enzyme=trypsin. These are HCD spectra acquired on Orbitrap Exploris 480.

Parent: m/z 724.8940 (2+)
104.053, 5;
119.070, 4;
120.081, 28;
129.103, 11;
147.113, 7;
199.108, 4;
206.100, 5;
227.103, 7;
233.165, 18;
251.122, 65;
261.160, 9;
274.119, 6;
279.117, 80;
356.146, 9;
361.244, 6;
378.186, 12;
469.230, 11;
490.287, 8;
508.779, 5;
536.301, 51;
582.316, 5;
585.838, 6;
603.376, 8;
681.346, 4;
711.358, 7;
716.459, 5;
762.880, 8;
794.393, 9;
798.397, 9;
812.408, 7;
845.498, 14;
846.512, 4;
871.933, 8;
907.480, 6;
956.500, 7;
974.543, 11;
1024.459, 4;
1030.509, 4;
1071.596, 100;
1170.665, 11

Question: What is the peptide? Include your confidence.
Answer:
1. MFVPEEIIETIK (near certain, 99%)

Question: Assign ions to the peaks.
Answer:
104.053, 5 [imm. M];
119.070, 4 [unassigned];
120.081, 28 [imm. F];
129.103, 11 [y1-H2O];
147.113, 7 [y1];
199.108, 4 [internal PE-CO];
206.100, 5 [unassigned];
227.103, 7 [internal PE];
233.165, 18 [unassigned];
251.122, 65 [a2];
261.160, 9 [unassigned];
274.119, 6 [unassigned];
279.117, 80 [b2];
356.146, 9 [internal PEE];
361.244, 6 [y3];
378.186, 12 [b3];
469.230, 11 [internal PEEI];
490.287, 8 [y4];
508.779, 5 [unassigned];
536.301, 51 [y9²⁺];
582.316, 5 [internal PEEII];
585.838, 6 [y10²⁺];
603.376, 8 [y5];
681.346, 4 [unassigned];
711.358, 7 [internal PEEIIE];
716.459, 5 [y6];
762.880, 8 [unassigned];
794.393, 9 [unassigned];
798.397, 9 [unassigned];
812.408, 7 [unassigned];
845.498, 14 [y7];
846.512, 4 [unassigned];
871.933, 8 [unassigned];
907.480, 6 [unassigned];
956.500, 7 [unassigned];
974.543, 11 [y8];
1024.459, 4 [unassigned];
1030.509, 4 [unassigned];
1071.596, 100 [y9];
1170.665, 11 [y10]

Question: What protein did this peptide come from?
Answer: UPF0210 protein MMP1427 (MMP1427, Q6LXC5, Methanococcus maripaludis), residues 1 to 12.